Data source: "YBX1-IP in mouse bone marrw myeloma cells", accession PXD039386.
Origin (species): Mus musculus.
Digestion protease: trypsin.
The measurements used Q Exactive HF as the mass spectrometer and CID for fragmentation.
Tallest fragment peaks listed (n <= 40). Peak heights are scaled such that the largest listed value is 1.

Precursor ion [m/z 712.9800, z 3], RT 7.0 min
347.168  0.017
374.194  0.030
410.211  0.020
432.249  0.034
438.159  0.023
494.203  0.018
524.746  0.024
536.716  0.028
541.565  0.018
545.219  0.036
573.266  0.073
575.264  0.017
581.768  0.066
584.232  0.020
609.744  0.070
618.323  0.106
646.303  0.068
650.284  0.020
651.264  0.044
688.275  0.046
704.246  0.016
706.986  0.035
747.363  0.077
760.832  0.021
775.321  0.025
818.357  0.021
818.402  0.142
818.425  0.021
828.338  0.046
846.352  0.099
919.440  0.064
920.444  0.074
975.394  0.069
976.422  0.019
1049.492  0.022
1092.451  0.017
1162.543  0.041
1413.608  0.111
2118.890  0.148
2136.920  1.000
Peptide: [Carbamyl]-RMQNDSAENETAEGEEKR
Confidence in the match: more likely than not
Matched peaks:
347.168  0.017 = ?
374.194  0.030 = ?
410.211  0.020 = ?
432.249  0.034 = y3
438.159  0.023 = ?
494.203  0.018 = ?
524.746  0.024 = y9(2+)
536.716  0.028 = b9-17(2+)
541.565  0.018 = ?
545.219  0.036 = b9(2+)
573.266  0.073 = b4
575.264  0.017 = ?
581.768  0.066 = y10(2+)
584.232  0.020 = ?
609.744  0.070 = b10(2+)
618.323  0.106 = y5
646.303  0.068 = y11(2+)
650.284  0.020 = ?
651.264  0.044 = b11-18(2+)
688.275  0.046 = b5
704.246  0.016 = ?
706.986  0.035 = precursor-18(3+)
747.363  0.077 = y6
760.832  0.021 = ?
775.321  0.025 = b6
818.357  0.021 = a7
818.402  0.142 = y7
818.425  0.021 = ?
828.338  0.046 = b7-18
846.352  0.099 = b7
919.440  0.064 = y8
920.444  0.074 = y8+i
975.394  0.069 = b8
976.422  0.019 = ?
1049.492  0.022 = ?
1092.451  0.017 = ?
1162.543  0.041 = y10
1413.608  0.111 = ?
2118.890  0.148 = ?
2136.920  1.000 = precursor